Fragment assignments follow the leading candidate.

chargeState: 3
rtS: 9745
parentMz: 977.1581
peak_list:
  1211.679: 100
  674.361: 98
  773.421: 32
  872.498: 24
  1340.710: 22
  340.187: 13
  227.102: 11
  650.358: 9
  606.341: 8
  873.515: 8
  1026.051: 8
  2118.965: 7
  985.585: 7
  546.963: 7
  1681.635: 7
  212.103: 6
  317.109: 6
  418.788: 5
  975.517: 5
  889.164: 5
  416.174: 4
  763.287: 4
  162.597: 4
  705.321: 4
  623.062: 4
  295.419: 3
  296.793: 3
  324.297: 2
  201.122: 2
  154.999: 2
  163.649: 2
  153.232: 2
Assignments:
674.361,y6
773.421,y7
872.498,y8
985.585,y9
1211.679,y11
606.341,y11 2+
1340.710,y12
317.109,b3
416.174,b4
201.122,internal VT
212.103,internal PN
227.102,internal EP
340.187,internal IEP
Best candidate: DSNVTSFETPNINGIEPEIVVPTGPFR
Est. probability: 90%
PTMs: none
Precursor error: +0.7 ppm
Backbone bonds with an ion: 8 of 26
Precursor neutral mass: 2928.452 Da

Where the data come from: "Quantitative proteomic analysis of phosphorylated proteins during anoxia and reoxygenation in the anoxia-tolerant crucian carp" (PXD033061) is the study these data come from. Sample: Carassius carassius. Sample details: material: brain; extract: phosphopeptides (TiO2 enrichment). Protease for the digest: trypsin. Spectra were acquired on Q Exactive.